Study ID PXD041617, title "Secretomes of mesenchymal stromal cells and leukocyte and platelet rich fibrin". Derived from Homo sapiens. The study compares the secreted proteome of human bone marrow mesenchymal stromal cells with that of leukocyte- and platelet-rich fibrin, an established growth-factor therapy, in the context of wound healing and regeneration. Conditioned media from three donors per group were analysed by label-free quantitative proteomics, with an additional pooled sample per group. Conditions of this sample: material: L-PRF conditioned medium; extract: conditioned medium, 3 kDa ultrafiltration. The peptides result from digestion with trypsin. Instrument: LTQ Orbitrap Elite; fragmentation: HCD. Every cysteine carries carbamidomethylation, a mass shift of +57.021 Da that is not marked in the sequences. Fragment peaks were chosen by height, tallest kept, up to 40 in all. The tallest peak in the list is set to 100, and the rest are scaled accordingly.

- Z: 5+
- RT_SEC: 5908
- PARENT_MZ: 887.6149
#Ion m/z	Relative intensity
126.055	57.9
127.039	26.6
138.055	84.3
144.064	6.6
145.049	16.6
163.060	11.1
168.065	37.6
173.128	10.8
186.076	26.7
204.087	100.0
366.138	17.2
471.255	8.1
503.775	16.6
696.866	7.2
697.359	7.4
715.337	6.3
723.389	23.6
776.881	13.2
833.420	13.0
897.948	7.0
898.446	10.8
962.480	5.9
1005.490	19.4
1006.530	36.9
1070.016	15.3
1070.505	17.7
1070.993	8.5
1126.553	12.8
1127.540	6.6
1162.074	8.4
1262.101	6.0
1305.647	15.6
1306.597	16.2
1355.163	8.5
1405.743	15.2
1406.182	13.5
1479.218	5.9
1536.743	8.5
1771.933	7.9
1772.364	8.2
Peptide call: no confident match